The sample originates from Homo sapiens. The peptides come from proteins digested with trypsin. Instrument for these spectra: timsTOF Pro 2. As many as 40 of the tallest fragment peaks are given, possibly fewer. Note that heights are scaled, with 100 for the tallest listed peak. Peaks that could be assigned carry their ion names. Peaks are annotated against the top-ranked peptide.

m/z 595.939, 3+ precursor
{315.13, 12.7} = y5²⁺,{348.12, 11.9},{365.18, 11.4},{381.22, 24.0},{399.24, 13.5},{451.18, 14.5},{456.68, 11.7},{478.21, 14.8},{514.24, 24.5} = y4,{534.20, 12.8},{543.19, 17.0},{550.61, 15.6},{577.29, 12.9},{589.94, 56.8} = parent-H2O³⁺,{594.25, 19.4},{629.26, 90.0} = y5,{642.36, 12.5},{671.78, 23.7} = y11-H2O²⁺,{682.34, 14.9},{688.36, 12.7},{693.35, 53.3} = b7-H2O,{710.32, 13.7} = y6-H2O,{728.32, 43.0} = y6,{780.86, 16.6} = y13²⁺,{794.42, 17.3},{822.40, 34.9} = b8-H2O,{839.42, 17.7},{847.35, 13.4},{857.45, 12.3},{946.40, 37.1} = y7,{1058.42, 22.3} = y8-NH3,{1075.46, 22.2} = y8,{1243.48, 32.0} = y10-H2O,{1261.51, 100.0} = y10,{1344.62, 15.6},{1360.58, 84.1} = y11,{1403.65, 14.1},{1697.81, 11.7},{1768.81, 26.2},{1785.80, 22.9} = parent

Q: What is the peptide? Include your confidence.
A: QPTVVGEEW(diox)VDDHSR - 90%

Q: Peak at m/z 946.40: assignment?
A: m/z: 946.40 | Ion: y7 | Description: the last 7 residues (WVDDHSR), charge 1+

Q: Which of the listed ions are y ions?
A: y4, y5, y6, y7, y8, y10, y11 and y13.

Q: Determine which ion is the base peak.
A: m/z 1261.51 represents y10, namely the last 10 residues (GEEWVDDHSR), charge 1+.